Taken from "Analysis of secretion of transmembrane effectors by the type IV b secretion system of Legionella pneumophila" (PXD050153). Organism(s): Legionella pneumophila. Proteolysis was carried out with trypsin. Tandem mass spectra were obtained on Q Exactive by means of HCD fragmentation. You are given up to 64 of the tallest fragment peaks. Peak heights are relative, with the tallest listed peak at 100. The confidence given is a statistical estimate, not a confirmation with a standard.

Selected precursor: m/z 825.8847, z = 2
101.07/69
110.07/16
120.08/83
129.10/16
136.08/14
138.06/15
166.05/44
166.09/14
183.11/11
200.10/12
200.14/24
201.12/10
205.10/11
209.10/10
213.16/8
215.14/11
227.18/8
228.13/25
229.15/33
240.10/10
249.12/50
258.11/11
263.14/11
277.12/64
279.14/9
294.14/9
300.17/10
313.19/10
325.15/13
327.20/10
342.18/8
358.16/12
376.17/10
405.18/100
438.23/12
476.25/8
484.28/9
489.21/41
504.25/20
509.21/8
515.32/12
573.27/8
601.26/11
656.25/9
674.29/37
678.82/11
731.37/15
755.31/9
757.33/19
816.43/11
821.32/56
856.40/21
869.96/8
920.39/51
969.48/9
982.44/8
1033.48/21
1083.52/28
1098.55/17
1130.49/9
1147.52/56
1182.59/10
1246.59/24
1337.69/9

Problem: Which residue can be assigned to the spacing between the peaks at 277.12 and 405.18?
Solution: Peak-to-peak difference 128.06; matches glutamine (Q), residue mass 128.06.

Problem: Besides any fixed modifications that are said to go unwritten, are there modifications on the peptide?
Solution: Yes. Mods: oxidation on M8.

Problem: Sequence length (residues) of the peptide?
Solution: It has 14 residues.

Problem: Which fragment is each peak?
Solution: [(101.07, "immonium Q"), (110.07, "immonium H"), (120.08, "immonium F"), (166.09, "y1"), (200.14, "int(QV-CO)"), (209.10, "int(HA)"), (213.16, "int(LV)"), (228.13, "int(QV)"), (240.10, "int(EQ-H2O)"), (249.12, "a2"), (258.11, "int(EQ)"), (277.12, "b2"), (327.20, "int(VNL)"), (342.18, "int(QVN)"), (405.18, "b3"), (476.25, "a4"), (489.21, "y4"), (504.25, "b4"), (601.26, "b5-NH3"), (674.29, "y6"), (678.82, "y12-H2O++"), (731.37, "b6"), (757.33, "y7-CH4SO"), (821.32, "y7"), (856.40, "y8-CH4SO"), (920.39, "y8"), (969.48, "y9-CH4SO"), (1033.48, "y9"), (1083.52, "y10-CH4SO"), (1098.55, "b10-CH4SO"), (1130.49, "y10-NH3"), (1147.52, "y10"), (1182.59, "y11-CH4SO"), (1246.59, "y11")]

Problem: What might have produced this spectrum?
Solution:
#1 FEQVNLVM[Oxidation]GQHADF, probability 0.99